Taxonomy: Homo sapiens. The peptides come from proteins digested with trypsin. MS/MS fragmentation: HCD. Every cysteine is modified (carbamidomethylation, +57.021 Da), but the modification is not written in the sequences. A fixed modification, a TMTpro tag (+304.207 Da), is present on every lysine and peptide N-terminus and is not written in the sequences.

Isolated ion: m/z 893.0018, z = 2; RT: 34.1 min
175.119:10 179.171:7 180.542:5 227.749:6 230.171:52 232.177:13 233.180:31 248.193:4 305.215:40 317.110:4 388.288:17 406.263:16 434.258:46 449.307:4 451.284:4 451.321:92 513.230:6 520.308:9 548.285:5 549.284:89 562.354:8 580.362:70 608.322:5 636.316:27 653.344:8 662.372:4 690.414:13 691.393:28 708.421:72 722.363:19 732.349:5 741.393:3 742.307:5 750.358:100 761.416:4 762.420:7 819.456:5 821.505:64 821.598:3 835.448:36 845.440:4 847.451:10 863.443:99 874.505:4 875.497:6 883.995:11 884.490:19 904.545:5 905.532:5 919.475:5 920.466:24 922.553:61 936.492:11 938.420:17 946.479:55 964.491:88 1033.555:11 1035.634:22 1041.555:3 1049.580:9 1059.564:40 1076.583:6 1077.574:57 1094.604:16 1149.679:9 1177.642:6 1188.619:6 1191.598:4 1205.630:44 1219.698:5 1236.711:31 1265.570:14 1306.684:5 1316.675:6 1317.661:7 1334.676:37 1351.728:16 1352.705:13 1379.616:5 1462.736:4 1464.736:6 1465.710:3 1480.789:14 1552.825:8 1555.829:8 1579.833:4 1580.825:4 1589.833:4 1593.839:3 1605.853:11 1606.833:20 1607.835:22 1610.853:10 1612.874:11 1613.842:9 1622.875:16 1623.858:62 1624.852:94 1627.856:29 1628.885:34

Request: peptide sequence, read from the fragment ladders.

Precursor neutral mass is 1783.989 Da (m/z 893.0018, charge state 2+).

Start at 19.018 (water plus a proton) and follow the y series from the C-terminus:
y1 451.321: +432.303 = K(+304.21)
y2 580.362: +129.041 = E
y3 708.421: +128.059 = Q
y4 821.505: +113.084 = L/I
y5 922.553: +101.048 = T
y6 1035.634: +113.081 = L/I
y7 1149.679: +114.045 = N
y8 1236.711: +87.032 = S
y9 1351.728: +115.017 = D
Subtract the last y ion from the whole peptide (MH+): 433.27 = E with the terminal +304.21

The b series is read from the N-terminus and starts from a proton (1.007):
b1 434.258: +433.251 = E with the terminal +304.21
b2 549.284: +115.026 = D
b3 636.316: +87.032 = S
b4 750.358: +114.042 = N
b5 863.443: +113.085 = L/I
b6 964.491: +101.048 = T
b7 1077.574: +113.083 = L/I
b8 1205.630: +128.056 = Q
b9 1334.676: +129.046 = E
The gap from the last b ion to the whole peptide (MH+, less water) is 432.31, which corresponds to K(+304.21)

The peptide comes out as EDSNLTLQEK, calculated mass 1783.981 Da. Note that the steps do not separate L from I.

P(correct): 0.99
Peak identities: {"cleaved tag": 305.22, "int(DSN)": 317.11, "a1": 406.26, "b1": 434.26, "y1": 451.32, "b2": 549.28, "y2-H2O": 562.35, "y2": 580.36, "a3": 608.32, "b3": 636.32, "y3-H2O": 690.41, "y3-NH3": 691.39, "y3": 708.42, "a4": 722.36, "b4-H2O": 732.35, "b4": 750.36, "y4": 821.51, "a5": 835.45, "b5": 863.44, "prec-H2O++": 884.00, "prec-NH3++": 884.49, "y5-H2O": 904.55, "y5-NH3": 905.53, "y5": 922.55, "a6": 936.49, "b6-H2O": 946.48, "b6": 964.49, "y6": 1035.63, "a7": 1049.58, "b7-H2O": 1059.56, "b7": 1077.57, "y7": 1149.68, "a8": 1177.64, "b8": 1205.63, "y8": 1236.71, "a9": 1306.68, "b9-H2O": 1316.68, "b9-NH3": 1317.66, "b9": 1334.68, "y9": 1351.73}